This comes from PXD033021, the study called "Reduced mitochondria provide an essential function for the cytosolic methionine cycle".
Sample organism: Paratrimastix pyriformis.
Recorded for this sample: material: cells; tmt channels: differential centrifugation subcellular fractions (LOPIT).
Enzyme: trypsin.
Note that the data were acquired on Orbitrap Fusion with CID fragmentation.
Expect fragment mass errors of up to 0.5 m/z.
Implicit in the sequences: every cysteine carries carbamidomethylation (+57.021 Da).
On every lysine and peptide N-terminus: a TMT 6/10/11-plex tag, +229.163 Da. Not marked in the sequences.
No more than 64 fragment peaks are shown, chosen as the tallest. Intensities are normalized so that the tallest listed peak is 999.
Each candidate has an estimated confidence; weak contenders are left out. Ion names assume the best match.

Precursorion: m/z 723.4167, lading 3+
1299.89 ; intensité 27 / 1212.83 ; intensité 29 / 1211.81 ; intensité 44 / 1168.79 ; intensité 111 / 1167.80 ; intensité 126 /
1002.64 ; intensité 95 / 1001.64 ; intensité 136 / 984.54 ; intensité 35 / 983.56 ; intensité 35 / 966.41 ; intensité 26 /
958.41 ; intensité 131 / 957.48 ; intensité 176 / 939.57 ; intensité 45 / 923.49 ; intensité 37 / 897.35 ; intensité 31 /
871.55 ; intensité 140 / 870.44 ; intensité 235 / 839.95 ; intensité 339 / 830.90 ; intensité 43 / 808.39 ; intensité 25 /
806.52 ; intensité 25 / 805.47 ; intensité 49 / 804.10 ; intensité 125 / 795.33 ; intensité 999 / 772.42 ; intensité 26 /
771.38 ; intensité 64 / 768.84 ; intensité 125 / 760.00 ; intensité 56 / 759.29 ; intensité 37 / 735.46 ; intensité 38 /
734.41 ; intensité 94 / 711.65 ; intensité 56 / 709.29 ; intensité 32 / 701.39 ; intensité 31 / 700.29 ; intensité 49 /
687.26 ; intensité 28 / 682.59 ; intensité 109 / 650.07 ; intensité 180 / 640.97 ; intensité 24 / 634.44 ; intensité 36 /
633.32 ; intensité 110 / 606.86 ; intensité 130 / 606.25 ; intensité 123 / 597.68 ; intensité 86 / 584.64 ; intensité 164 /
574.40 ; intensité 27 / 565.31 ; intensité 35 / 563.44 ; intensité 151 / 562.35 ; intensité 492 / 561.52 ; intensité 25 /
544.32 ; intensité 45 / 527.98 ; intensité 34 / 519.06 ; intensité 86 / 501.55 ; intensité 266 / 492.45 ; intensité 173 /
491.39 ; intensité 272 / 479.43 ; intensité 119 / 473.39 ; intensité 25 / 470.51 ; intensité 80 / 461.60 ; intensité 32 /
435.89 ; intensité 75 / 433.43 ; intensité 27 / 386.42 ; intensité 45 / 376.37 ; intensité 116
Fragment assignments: y1 +K at 376.37, y2 +D at 491.39, y3 +A at 562.35, y4 +A at 633.32, y5 +T at 734.41, y6 +A at 805.47, y8 +PV at 1001.64, y10 +PL at 1211.81, y10++ at 606.86, y11++ +S at 650.07, b5 at 700.29, b6 +A at 771.38, b7 +V at 870.44, b8 +S at 957.48, b8++ at 479.43, b9++ +P at 527.98, b10 +L at 1167.80, b10++ at 584.64, b12++ +PV at 682.59, b14++ +AT at 768.84, b15++ +A at 804.10, b16++ +A at 839.95, y2-H2O at 473.39, y3-H2O at 544.32, y8-H2O at 983.56, y8-NH3 at 984.54, b8-H2O at 939.57, b9-H2O++ at 519.06, b15-H2O++ at 795.33, y8++ or a3 at 501.55, y3 isotope at 563.44, y4 isotope at 634.44, y5 isotope at 735.46, b6 isotope at 772.42, y6 isotope at 806.52, b7 isotope at 871.55, b8 isotope at 958.41, y8 isotope at 1002.64, b10 isotope at 1168.79, y10 isotope at 1212.83
Putative peptide: DLAGNAVSPLPVATAADK
Match confidence: confident
Runners-up: nothing close
Monoisotopic mass: 2167.2254 Da
Precursor mass error: +1.3 ppm
Cleavages seen: 12 of 17
From protein: Outer membrane protein (PAPYR_5865, A0ABQ8UGU1)
Protein positions: 5330-5347
Organism: Paratrimastix pyriformis
Neutral mass: 2167.228 Da
Order not shown by the fragments: D1-N5, P11-V12